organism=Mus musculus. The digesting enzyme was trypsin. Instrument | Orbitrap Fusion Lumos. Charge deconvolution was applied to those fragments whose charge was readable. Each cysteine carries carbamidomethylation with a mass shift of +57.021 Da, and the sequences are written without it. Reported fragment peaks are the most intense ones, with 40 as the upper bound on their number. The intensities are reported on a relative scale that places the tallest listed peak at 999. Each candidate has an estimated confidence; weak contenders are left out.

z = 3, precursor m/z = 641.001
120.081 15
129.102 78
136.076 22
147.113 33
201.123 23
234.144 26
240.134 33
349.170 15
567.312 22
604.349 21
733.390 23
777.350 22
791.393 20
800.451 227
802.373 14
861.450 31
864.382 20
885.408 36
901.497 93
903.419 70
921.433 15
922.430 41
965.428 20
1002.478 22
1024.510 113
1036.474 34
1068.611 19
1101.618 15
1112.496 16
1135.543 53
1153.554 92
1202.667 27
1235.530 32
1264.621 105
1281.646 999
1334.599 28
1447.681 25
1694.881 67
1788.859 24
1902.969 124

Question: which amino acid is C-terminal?
It is lysine (K).

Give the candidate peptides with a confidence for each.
{"LSGSNPYTTVTPQIIN(+0.98)SK": 0.95}

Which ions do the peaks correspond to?
129.102 (y1-H2O), 136.076 (imm(Y)), 147.113 (y1), 201.123 (b2), 234.144 (y2), 240.134 (b3-H2O), 349.170 (y3), 567.312 (int. PQIIN(+0.98)), 800.451 (y7), 802.373 (b8-H2O), 901.497 (y8), 903.419 (b9-H2O), 921.433 (b9), 1002.478 (b10-H2O), 1101.618 (y10), 1202.667 (y11)

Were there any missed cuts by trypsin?
Missed sites: 0.

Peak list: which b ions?
b2 and b9.

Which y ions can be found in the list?
y1, y2, y3, y7, y8, y10 and y11.